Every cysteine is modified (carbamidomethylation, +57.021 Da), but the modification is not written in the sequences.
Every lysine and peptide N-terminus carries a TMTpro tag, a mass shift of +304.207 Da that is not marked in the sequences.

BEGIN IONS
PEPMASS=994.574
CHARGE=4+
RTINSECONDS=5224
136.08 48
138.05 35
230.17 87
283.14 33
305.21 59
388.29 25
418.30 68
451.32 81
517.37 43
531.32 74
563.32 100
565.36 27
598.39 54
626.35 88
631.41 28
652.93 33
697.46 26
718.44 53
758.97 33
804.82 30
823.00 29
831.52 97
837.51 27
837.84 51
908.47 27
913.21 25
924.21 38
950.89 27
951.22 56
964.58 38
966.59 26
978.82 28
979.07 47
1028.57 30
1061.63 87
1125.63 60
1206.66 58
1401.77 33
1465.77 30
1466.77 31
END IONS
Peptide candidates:
1. LVNSLYPDGSKPVKVPENPPSM[Oxidation]VFK (confidence 99%)
Chemical formula: C158[13C]28H300N34[15N]8O49S | Cleavages seen: 12 of 24 | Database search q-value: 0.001 | Precursor neutral mass: 3974.267 Da
Annotated peaks:
136.08	Imm-Y
305.21	intact tag
418.30	b1
451.32	y1
517.37	b2
531.32	y7-CH4SO++
563.32	y7++
598.39	y2
631.41	b3
697.46	y3
718.44	b4
831.52	b5
837.51	b15+++
837.84	b15+++ M+1
950.89	b18+++
951.22	b18+++ M+1
964.58	y6-CH4SO
1028.57	y6
1061.63	y7-CH4SO
1125.63	y7
1206.66	b8
1401.77	y10-CH4SO
1465.77	y10
1466.77	y10 M+1

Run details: The origin of the sample is Homo sapiens. Enzymatic digestion was performed using trypsin. The fragmentation method was HCD, and the measurements were made on Orbitrap Exploris 480.